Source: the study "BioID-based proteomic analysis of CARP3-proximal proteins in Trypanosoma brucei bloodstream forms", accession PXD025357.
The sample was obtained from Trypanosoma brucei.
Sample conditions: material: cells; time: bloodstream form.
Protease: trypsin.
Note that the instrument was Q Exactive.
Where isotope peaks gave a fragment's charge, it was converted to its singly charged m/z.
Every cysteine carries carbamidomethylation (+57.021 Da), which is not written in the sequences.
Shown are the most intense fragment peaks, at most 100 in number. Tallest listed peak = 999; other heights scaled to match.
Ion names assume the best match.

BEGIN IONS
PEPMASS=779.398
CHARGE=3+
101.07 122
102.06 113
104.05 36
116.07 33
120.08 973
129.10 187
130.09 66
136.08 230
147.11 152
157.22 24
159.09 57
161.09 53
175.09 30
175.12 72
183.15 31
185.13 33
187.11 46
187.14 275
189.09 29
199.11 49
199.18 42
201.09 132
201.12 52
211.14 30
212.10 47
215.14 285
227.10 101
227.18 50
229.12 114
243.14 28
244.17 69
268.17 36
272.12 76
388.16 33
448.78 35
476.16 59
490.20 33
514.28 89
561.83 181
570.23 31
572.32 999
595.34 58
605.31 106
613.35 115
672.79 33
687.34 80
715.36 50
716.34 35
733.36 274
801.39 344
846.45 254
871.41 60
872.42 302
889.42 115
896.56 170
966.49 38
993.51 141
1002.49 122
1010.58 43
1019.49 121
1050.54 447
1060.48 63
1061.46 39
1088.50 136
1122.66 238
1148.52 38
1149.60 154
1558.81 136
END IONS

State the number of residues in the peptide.
Residue count: 22.

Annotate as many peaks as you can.
y1+ +K at 147.11; y5+ at 605.31; y6+ +Q at 733.36; y7+ +I at 846.45; y8+ +F at 993.51; y9+ +G at 1050.54; y10+ +V at 1149.60; b2+ +TI at 215.14; b5+ +VEA at 514.28; b6+ +V at 613.35; b11+ at 1088.50; y1-H2O+ at 129.10; y1-NH3+ at 130.09; y2-NH3+ at 201.12; y6-NH3+ at 716.34; b6-H2O+ at 595.34; a2+ at 187.14; LA internal at 185.13; VS internal at 187.11; EA internal at 201.09; VE internal at 229.12; NCL internal at 388.16; imm(Q) at 101.07; imm(E) at 102.06; imm(F) at 120.08

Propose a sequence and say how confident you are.
1. TIVEAVSSDADVVGFIQNCLAK: near certain, 99%

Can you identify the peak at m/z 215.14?
You are looking at b2+ at m/z 215.14, which corresponds to the first 2 residues (TI), charge 1+.